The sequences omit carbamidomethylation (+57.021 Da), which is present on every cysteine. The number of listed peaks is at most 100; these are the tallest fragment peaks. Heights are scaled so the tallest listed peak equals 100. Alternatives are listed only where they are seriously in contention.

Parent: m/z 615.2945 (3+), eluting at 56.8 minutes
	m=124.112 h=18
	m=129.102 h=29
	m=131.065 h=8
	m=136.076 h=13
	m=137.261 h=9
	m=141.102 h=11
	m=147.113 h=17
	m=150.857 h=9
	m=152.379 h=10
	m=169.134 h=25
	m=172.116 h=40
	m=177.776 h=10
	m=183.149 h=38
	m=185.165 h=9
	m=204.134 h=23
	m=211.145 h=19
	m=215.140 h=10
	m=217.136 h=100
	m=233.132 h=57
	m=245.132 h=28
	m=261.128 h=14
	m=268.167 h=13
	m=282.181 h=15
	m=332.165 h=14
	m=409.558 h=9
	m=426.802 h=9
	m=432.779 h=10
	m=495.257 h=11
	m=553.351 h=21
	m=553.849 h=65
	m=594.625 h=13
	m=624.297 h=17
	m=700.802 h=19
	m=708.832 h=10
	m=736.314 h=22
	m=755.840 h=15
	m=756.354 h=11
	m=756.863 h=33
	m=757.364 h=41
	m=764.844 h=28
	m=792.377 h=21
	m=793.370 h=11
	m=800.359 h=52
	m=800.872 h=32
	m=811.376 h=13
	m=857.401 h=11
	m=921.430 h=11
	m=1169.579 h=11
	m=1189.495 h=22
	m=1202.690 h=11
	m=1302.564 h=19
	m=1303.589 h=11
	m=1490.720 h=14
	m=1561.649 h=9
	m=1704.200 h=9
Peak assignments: 147.11 = y1; 204.13 = y2; 495.26 = y4; 624.30 = y5; 1189.50 = y10; 1302.56 = y11; 756.86 = y13^2+; 792.38 = y14^2+; 261.13 = b2; 332.17 = b3; 921.43 = b8; 129.10 = y1-H2O; 268.17 = b3-CH4SO; 233.13 = a2; 282.18 = internal IAP; 136.08 = Y immonium; 757.36 = y13^2+ isotope
Hits:
#1 M[+15.9949]IAPILDEIADEYQGK with a sodium ion in place of a proton (+21.982 Da); the site is not settled - fairly high, 90%
Precursor neutral mass: 1842.862 Da

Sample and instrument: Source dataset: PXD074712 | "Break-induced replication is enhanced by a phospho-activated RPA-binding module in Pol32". The study covers Escherichia coli and Saccharomyces cerevisiae. Sample conditions: material: recombinant Trx-Pol32 RBM (aa 248-264) fusion protein expressed in E. coli; treatment: in vitro kinase reaction with TAP-tagged Cdc7. The protease here was trypsin. Spectra were recorded on Orbitrap Exploris 480 using HCD fragmentation.